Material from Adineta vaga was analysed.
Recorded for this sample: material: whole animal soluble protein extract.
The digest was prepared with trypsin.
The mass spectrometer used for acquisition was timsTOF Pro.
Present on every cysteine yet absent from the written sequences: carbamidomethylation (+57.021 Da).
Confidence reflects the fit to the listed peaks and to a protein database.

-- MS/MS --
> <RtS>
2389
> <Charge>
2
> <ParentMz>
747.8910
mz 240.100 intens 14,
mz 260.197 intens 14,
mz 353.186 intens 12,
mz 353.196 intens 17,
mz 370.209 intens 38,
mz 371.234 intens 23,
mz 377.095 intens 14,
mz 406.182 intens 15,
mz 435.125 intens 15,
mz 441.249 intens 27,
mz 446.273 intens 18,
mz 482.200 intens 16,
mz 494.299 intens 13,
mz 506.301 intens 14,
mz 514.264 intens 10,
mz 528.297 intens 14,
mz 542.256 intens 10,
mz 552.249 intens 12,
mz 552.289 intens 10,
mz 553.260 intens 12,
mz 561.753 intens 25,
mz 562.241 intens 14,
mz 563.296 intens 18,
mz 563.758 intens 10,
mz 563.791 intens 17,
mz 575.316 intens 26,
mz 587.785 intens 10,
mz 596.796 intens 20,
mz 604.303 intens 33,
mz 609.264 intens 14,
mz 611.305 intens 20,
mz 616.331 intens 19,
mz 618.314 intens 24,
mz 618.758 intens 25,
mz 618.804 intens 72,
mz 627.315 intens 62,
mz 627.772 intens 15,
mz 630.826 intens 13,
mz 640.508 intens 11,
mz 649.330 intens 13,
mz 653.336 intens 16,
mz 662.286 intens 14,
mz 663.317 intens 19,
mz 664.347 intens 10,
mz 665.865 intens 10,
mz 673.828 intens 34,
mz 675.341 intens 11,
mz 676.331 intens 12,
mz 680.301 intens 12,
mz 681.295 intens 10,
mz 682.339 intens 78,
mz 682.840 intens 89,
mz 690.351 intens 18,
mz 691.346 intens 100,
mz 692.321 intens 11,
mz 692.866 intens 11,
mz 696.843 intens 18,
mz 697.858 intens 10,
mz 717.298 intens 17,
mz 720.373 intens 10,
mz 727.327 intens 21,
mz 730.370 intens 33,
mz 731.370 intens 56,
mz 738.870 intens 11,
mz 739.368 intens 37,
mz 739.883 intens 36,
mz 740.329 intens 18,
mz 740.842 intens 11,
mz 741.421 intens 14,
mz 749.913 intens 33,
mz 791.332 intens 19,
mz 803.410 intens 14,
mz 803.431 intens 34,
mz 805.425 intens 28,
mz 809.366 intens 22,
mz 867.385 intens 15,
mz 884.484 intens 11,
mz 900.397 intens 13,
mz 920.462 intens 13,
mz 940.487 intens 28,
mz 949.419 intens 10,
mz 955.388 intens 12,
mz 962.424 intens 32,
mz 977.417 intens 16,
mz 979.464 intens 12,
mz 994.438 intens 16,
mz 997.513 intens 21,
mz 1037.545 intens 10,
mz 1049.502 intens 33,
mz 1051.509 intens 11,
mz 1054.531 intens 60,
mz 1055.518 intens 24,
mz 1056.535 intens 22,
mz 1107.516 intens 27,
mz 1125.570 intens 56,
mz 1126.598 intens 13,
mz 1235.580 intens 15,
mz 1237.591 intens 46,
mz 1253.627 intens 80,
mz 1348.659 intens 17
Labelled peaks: no ion series assigned
Rank 1: unidentified